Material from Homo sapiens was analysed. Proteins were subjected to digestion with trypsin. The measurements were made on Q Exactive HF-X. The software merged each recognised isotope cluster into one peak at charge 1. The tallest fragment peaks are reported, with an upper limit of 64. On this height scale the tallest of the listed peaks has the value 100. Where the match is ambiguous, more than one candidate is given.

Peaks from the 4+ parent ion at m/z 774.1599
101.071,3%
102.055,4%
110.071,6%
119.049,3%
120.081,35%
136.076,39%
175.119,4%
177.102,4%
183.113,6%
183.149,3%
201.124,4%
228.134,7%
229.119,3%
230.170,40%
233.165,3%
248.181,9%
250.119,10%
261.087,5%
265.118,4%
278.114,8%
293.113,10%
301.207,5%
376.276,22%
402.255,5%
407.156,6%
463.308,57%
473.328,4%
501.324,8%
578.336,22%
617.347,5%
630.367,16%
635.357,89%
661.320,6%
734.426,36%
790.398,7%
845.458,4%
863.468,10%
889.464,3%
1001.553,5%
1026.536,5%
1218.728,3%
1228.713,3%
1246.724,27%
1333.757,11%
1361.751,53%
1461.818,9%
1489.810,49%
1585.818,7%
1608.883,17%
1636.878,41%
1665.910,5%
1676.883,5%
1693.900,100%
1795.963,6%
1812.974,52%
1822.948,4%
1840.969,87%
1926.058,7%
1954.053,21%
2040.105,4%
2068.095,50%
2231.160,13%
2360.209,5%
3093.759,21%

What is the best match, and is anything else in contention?
[+229.1629]-ATVEC[+57.0215]VK[+229.1629]DQFGFINYEVGDSK[+229.1629] - 0.99

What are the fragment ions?
376.28  y1+
463.31  y2+
578.34  y3+
635.36  y4+
734.43  y5+
863.47  y6+
1026.54  y7+
301.21  b1+
402.26  b2+
501.32  b3+
630.37  b4+
790.40  b5+
889.46  b6+
1246.72  b7+
1361.75  b8+
1489.81  b9+
1636.88  b10+
1693.90  b11+
1840.97  b12+
1954.05  b13+
2068.10  b14+
2231.16  b15+
2360.21  b16+
617.35  y4-H2O+
845.46  y6-H2O+
1228.71  b7-H2O+
1676.88  b11-NH3+
1822.95  b12-H2O+
473.33  a3+
1218.73  a7+
1333.76  a8+
1461.82  a9+
1608.88  a10+
1665.91  a11+
1812.97  a12+
1926.06  a13+
2040.11  a14+
183.11  internal TV-H2O
201.12  internal TV
228.13  internal IN
229.12  internal VE
250.12  internal NY-CO
265.12  internal YE-CO
278.11  internal NY
293.11  internal YE
407.16  internal NYE
101.07  imm(Q)
102.06  imm(E)
120.08  imm(F)
136.08  imm(Y)
230.17  whole tag